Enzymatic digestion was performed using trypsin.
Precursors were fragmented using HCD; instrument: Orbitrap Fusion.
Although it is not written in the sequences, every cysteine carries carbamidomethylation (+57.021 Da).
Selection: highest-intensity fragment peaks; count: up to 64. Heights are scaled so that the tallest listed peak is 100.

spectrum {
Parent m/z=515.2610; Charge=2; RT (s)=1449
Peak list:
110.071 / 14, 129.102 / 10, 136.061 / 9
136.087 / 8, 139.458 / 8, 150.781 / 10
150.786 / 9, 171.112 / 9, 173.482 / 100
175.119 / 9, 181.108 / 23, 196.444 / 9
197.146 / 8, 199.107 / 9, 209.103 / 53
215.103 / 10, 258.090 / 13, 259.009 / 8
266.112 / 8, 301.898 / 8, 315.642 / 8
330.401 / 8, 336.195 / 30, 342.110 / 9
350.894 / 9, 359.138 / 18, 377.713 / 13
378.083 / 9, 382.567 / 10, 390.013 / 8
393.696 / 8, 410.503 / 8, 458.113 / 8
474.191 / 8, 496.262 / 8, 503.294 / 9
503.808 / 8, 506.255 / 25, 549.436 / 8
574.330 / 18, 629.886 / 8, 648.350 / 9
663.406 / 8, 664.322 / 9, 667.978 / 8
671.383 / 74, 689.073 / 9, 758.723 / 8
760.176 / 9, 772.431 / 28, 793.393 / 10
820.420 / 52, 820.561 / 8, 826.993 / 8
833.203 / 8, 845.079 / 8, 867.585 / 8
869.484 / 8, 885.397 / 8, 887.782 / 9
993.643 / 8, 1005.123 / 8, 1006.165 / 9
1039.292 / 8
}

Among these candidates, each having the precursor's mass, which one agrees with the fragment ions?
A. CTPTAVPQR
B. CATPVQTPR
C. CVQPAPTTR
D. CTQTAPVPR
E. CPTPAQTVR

E fits best. Matches (b and y ions) = 5 for A, 2 for B, 2 for C, 2 for D and 9 for E.

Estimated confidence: 0.99
Marked peaks:
  175.12 y1
  258.09 b2
  336.20 y6 2+
  359.14 b3
  377.71 y7-H2O 2+
  503.29 y4
  506.26 precursor-H2O 2+
  574.33 y5
  671.38 y6
  772.43 y7
  869.48 y8